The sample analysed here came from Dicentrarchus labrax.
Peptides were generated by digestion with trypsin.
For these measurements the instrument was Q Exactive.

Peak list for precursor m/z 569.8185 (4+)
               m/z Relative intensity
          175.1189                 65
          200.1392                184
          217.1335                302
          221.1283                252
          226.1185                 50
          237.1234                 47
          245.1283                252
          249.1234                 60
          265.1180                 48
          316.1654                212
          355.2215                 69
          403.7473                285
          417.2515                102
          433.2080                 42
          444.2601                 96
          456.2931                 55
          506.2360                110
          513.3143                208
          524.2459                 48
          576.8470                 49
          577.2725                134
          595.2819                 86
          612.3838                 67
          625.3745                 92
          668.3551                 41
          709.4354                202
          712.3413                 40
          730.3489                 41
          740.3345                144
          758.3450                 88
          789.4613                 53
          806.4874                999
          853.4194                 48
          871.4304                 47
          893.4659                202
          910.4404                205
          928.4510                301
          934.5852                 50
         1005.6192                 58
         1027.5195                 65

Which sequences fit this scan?
ETGVHAYLGVPFAKPPVGPALR
Assignment confidence: very strong

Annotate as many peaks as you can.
{"175.12": "y1", "200.14": "internal AK", "217.13": "internal PF-CO", "226.12": "internal GPA", "245.13": "internal PF", "316.17": "internal PFA", "355.22": "y7 2+", "403.75": "y8 2+", "417.25": "y12 3+", "444.26": "internal PFAK", "456.29": "y4", "506.24": "b5-H2O", "513.31": "y5", "524.25": "b5", "576.85": "y11 2+", "577.27": "b6-H2O", "595.28": "b6", "612.38": "y6", "625.37": "y12 2+", "709.44": "y7", "730.35": "a7", "740.33": "b7-H2O", "758.35": "b7", "789.46": "y8-NH3", "806.49": "y8", "853.42": "b8-H2O", "871.43": "b8", "910.44": "b9-H2O", "928.45": "b9", "934.59": "y9", "1005.62": "y10", "1027.52": "b10"}

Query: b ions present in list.
b5, b6, b7, b8, b9 and b10.

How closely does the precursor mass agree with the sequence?
The theoretical value, m/z 569.8192, yields a relative error of -1.2 ppm.

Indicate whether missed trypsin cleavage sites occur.
Zero.

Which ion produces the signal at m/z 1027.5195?
The identity of the m/z 1027.5195 peak is b10: the first 10 residues (ETGVHAYLGV), charge 1+.